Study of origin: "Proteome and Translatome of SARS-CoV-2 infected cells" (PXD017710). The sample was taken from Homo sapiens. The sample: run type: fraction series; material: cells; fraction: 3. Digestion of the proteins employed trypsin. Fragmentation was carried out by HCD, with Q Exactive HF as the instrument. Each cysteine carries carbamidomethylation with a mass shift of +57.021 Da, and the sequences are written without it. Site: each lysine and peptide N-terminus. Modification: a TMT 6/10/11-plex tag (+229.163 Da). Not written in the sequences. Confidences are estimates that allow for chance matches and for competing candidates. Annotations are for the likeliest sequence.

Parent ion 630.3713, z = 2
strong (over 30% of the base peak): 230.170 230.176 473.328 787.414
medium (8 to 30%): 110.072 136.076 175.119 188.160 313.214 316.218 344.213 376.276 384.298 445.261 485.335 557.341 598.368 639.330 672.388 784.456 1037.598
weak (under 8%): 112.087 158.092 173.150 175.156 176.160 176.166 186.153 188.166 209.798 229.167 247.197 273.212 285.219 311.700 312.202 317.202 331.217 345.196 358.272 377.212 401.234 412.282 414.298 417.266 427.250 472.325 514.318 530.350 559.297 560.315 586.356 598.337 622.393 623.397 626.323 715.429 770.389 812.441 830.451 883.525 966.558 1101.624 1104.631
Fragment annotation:
y1 376.276
y2 473.328
b1 344.213
b2 445.261
b4 672.388
b5 787.414
b2-H2O 427.250
b5-NH3 770.389
a1 316.218
a2 417.266
a3 530.350
cleaved tag 230.170
Possible peptides:
* NTINDPK (confidence 95%)
Modifications: only the fixed ones
Calculated monoisotopic mass: 1258.7287 Da
Backbone bonds with an ion: 5 of 6
Precursor neutral mass: 1258.728 Da